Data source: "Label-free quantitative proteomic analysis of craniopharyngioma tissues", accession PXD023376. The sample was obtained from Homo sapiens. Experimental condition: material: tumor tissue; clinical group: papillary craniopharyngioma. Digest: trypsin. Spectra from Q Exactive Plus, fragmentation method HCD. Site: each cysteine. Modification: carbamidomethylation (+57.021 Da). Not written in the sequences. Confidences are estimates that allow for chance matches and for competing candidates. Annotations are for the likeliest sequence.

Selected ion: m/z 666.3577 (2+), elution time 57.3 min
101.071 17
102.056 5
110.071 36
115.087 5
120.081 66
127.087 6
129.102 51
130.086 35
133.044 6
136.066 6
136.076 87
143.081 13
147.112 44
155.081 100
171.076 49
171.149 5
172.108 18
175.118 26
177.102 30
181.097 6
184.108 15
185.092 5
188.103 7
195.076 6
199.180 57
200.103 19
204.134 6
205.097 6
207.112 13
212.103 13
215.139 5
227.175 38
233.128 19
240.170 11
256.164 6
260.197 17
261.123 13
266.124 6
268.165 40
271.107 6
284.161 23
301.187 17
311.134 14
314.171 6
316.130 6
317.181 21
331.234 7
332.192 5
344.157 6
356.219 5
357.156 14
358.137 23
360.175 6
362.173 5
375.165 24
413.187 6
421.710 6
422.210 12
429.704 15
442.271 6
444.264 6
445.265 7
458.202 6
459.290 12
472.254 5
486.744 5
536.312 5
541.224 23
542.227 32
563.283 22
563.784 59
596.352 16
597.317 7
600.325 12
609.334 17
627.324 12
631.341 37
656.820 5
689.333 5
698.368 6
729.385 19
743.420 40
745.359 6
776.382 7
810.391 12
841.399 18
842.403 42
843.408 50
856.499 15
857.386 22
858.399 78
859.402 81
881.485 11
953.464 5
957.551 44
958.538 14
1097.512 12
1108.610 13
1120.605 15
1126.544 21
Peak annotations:
147.112: y1 +K
260.197: y2 +L
331.234: y3 +A
459.290: y4 +Q
596.352: y5 +H
743.420: y6 +F
856.499: y7 +I
957.551: y8 +T
1120.605: y9 +Y
609.334: y10++ +P
212.103: b2 +NP
375.165: b3 +Y
129.102: y1-H2O
130.086: y1-NH3
442.271: y4-NH3
600.325: y10-H2O++
195.076: b2-NH3
357.156: b3-H2O
358.137: b3-NH3
458.202: b4-H2O
184.108: a2
344.157: internal-PYT-H2O
362.173: internal-PYT
101.071: imm. Q
110.071: imm. H
120.081: imm. F
136.076: imm. Y
Ranked matches:
1) NPYTIFHQALK - 99%
PTMs: none | Precursor mass error: -1.9 ppm | Cleavages seen: 10 of 10 | Source protein: Small ribosomal subunit protein uS7m (MRPS7, Q9Y2R9) | Measured neutral mass: 1330.701 Da | Stretches of unproven order: none